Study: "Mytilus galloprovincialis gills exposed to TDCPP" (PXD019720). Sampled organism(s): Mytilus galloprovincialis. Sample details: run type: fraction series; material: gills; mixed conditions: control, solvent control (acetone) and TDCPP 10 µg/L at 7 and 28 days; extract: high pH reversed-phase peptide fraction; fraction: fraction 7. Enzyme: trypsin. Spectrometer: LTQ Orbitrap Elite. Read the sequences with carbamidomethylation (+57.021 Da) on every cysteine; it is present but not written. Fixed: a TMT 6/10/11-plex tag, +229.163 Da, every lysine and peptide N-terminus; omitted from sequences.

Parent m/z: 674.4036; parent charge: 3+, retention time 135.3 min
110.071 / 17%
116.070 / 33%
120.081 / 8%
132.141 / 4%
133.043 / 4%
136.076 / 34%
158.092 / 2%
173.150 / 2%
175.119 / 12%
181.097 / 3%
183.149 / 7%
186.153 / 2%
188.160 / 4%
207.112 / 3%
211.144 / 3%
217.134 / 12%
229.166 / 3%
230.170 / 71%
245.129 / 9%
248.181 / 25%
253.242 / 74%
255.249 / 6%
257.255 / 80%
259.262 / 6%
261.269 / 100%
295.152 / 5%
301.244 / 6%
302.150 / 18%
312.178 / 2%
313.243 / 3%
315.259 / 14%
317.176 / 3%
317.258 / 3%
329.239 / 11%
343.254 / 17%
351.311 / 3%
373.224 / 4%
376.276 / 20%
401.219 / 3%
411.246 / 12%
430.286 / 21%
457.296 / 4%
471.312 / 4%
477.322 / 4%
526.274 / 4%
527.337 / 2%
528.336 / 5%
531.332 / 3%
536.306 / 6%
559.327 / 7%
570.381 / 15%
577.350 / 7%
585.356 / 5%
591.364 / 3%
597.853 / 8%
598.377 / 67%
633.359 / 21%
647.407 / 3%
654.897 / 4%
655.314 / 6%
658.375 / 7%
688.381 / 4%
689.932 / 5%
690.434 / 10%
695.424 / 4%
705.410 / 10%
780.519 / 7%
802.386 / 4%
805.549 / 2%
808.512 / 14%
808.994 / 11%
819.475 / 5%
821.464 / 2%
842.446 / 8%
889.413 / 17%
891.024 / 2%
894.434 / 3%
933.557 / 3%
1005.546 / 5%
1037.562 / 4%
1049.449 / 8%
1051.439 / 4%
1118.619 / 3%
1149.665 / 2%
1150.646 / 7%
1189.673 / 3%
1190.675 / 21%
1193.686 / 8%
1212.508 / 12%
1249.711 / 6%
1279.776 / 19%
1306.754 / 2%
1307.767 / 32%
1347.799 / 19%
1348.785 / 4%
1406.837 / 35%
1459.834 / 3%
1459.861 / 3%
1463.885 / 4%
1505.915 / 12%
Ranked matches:
1) VQHKENLVVPFGVP: very high
Modified residues: only the fixed ones; Calculated mass: 2020.1875 Da; Precursor mass error: +0.7 ppm; Protein's organism: Mytilus galloprovincialis; Measured neutral mass: 2020.189 Da; Residues whose order the peaks leave open: H3-N6, P10-V13
Labelled peaks: imm. H = 110.07; y1 = 116.07; imm. F = 120.08; tag ion = 230.17; a1 = 301.24; b1 = 329.24; y4-H2O = 401.22; b2 = 457.30; b6 2+ = 597.85; b7 = 1307.77; b8 = 1406.84; b9 = 1505.92